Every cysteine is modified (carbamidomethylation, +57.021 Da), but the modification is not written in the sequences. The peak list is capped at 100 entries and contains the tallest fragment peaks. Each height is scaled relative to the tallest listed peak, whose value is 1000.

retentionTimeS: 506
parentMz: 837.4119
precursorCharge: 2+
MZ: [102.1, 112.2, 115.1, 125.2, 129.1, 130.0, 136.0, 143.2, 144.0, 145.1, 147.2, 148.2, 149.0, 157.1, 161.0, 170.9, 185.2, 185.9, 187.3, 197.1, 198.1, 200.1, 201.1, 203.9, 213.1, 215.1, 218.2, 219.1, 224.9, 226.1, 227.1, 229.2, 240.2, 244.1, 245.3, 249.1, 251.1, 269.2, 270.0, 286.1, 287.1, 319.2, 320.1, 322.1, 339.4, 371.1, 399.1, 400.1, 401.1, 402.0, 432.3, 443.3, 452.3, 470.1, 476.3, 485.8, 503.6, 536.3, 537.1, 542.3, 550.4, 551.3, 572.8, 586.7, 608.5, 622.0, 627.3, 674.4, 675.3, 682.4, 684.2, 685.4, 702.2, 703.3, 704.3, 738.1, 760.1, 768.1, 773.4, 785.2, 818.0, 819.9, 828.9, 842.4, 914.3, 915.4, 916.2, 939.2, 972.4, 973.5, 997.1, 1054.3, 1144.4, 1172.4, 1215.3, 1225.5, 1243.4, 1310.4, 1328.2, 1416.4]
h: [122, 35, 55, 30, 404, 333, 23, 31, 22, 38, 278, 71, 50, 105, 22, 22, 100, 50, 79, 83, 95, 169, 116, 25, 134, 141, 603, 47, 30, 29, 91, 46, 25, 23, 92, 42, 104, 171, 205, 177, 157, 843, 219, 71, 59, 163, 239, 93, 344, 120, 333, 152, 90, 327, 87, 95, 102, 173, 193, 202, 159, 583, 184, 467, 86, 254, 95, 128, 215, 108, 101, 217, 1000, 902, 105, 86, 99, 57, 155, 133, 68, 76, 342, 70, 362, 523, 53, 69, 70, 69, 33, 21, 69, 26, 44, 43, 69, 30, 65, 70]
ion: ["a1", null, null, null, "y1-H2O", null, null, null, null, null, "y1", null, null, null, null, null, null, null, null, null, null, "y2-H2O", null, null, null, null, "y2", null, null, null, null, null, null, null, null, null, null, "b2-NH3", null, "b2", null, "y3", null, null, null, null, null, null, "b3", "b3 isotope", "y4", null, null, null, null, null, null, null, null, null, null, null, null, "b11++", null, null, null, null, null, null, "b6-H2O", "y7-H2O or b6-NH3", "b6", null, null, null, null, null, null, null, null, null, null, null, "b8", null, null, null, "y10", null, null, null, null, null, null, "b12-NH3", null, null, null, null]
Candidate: ERDLGMPDGEAALTAK
Reliability: near certain
PTMs: none
Calculated monoisotopic mass: 1672.8090 Da
Precursor mass error: +0.1 ppm
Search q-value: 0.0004
Precursor neutral mass: 1672.809 Da
Order not shown by the fragments: E1-R2, L4-M6, P7-D8, G9-A11

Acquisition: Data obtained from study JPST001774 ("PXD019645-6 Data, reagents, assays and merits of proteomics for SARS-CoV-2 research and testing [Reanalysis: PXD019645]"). The data also support Vero E6 genome annotation and spectral libraries for DIA and PRM assays of viral proteins. Digestion of the proteins employed trypsin. Mass spectrometer: Orbitrap Fusion Lumos. Expect fragment mass errors of up to 0.5 m/z.